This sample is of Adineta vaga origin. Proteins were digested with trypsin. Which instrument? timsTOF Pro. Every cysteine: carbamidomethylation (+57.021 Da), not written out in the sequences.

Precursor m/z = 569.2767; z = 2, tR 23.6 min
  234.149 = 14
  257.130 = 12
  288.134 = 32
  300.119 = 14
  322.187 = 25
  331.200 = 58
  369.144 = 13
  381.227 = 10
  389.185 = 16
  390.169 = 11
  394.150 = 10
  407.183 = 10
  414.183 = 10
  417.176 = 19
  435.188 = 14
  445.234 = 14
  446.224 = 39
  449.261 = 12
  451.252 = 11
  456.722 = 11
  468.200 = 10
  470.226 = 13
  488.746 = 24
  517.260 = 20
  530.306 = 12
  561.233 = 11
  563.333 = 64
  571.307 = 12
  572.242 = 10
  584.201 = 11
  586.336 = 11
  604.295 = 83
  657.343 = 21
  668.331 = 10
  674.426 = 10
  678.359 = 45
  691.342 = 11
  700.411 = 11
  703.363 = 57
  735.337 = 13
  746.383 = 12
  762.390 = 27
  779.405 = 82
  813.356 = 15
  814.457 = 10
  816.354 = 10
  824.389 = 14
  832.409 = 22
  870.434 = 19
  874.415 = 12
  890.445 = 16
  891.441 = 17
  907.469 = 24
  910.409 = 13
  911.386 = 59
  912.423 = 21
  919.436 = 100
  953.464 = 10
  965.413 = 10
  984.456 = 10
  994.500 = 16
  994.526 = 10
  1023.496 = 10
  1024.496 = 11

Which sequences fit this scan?
- AFSEVSADPSK, almost certain

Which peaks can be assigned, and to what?
919.436 (y9) | 604.295 (y6) | 331.200 (y3) | 703.363 (y7) | 446.224 (y4) | 288.134 (b3-H2O) | 832.409 (y8) | 517.260 (y5) | 417.176 (b4-H2O) | 234.149 (y2) | 435.188 (b4) | 300.119 (internal DPS)